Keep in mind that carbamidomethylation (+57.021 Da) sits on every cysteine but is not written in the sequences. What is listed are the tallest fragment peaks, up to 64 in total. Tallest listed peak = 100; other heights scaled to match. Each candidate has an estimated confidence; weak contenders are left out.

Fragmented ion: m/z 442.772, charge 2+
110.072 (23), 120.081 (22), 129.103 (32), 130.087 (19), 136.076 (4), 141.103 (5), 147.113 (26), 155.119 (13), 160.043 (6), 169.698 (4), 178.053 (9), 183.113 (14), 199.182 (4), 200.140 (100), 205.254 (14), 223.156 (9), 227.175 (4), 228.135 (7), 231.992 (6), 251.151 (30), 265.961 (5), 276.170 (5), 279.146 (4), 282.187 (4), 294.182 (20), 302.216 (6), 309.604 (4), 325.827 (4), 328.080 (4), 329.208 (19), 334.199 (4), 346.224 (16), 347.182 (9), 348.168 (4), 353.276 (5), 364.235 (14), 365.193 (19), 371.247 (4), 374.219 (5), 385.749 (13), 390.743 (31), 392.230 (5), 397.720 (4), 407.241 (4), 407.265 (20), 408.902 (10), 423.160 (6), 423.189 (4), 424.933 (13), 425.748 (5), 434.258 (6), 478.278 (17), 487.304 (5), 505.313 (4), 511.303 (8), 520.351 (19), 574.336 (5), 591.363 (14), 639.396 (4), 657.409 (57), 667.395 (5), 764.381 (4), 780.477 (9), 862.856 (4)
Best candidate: LNHLLFK
Assignment confidence: medium
Precursor neutral mass: 883.529 Da
Peaks accounted for:
y1 +K 147.113
y2 +F 294.182
y3 +L 407.265
y4 +L 520.351
y5 +H 657.409
y5++ 329.208
b2 +LN 228.135
b3 +H 365.193
b4 +L 478.278
b5 +L 591.363
y1-H2O 129.103
y1-NH3 130.087
y2-H2O 276.170
b3-H2O 347.182
b3-NH3 348.168
b5-NH3 574.336
a2 200.140
parent-NH3++ 434.258
int. LL-CO 199.182
int. HL-CO 223.156
int. LL 227.175
int. HL 251.151
int. HLL 364.235
int. HLLF 511.303
Imm-H 110.072
Imm-F 120.081

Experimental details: The origin of the sample is Homo sapiens. The sample: strain: NB4; material: cells; extract: neutravidin pulldown of biotinylated proteins; method: BioID, label-free DDA, Q Exactive HF-X. Proteins were proteolysed with trypsin. Fragmentation was carried out by HCD.